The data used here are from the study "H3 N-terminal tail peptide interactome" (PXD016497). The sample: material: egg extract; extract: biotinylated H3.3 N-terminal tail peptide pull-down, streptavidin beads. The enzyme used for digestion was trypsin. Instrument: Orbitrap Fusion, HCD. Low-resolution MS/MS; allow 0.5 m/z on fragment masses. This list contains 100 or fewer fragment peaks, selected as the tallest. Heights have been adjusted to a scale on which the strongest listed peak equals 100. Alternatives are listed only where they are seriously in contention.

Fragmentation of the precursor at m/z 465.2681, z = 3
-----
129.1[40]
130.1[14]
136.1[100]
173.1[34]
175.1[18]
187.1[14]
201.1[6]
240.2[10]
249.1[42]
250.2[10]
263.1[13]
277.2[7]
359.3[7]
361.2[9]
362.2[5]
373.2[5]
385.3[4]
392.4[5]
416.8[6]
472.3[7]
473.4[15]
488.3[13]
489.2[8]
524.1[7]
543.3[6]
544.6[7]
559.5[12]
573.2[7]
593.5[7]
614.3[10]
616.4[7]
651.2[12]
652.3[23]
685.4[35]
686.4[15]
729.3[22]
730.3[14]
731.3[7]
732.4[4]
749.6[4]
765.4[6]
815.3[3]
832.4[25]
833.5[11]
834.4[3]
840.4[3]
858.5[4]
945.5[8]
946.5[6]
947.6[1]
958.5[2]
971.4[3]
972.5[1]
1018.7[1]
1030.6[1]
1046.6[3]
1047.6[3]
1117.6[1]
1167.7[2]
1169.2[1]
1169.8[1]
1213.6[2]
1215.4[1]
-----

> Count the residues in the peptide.
Residues: 12.

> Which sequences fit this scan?
YIATITDKDLLK
Match confidence: 0.99

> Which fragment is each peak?
imm(Y) (136.1), a2 (249.1), y1-H2O (129.1), y7 (832.4), y8^2+ (473.4), y3^2+ (187.1), y4 (488.3), y10^2+ (559.5), y7 M+1 (833.5), y8 (945.5), y9^2+ (524.1), y5 (616.4), b2 (277.2), y7^2+ (416.8), y8 M+1 (946.5), y3 (373.2), y9 (1046.6), y10 (1117.6)

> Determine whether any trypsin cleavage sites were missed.
Missed after K8; count 1.

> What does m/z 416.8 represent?
m/z 416.8 is labelled y7^2+, which refers to the last 7 residues (TDKDLLK), charge 2+.

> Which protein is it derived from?
Ankyrin repeat and KH domain-containing protein 1 isoform X1 (LOC108710905, A0A1L8GXE6), residues 1358 to 1369 (not unique: other genes encoding it, 2).

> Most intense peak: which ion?
The peak at m/z 136.1 comes from imm(Y), that is, the immonium ion of tyrosine.